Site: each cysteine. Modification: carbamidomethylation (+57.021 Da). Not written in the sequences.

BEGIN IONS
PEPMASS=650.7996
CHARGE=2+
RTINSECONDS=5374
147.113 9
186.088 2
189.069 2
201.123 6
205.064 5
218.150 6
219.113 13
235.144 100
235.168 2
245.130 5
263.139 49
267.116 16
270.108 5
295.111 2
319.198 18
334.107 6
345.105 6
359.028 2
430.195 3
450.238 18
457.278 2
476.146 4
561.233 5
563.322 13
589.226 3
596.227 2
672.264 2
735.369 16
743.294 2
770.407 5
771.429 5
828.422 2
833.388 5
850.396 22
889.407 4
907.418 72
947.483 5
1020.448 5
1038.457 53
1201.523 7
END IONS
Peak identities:
147.113: y1
218.150: y2
319.198: y3
450.238: y4
563.322: y5
735.369: y7
850.396: y8
907.418: y9
1038.457: y10
1201.523: y11
263.139: b2
201.123: y2-NH3
889.407: y9-H2O
1020.448: y10-H2O
245.130: b2-H2O
235.144: a2
189.069: int. MG
267.116: int. YM-CO
295.111: int. YM
345.105: int. GN[Deamidated]GD
Peptide: VYMGN[Deamidated]GDIMTAK
Certainty: 0.99
Precursor error: +0.6 ppm
Matched intensity: 84%
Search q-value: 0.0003
Neutral mass: 1299.585 Da

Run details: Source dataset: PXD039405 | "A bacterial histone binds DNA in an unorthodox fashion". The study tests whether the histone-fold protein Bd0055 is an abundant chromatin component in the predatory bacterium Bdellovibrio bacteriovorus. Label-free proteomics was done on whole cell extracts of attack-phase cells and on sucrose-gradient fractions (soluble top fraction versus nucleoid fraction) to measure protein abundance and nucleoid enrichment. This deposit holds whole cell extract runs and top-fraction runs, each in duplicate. Recorded for this sample: organism: Bdellovibrio bacteriovorus; material: cells; extract: whole cell extract; method: Q Exactive, HCD, 120 min gradient. Digest: trypsin. Fragment ions were generated by HCD.